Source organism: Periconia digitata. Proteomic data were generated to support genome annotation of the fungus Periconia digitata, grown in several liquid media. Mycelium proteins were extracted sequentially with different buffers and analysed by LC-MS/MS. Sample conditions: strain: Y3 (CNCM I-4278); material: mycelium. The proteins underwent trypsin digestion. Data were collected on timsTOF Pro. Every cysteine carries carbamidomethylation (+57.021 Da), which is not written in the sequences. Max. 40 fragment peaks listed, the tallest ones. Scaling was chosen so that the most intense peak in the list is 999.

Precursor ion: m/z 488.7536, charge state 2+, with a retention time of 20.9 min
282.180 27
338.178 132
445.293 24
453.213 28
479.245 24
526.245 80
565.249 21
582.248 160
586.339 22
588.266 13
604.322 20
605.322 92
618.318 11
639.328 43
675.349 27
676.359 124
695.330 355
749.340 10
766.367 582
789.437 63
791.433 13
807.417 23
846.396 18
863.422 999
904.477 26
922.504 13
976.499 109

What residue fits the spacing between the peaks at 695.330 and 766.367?
For a gap of 71.037, the match is alanine (A), with residue mass 71.037.

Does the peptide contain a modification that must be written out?
No.

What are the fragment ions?
b3 282.180
y2 338.178
y3 453.213
int PAIED 526.245
y4 582.248
b6 639.328
y5 695.330
y6-NH3 749.340
y6 766.367
y7-NH3 846.396
y7 863.422
prec 976.499

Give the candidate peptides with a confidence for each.
#1 IPAIEDYR - 99%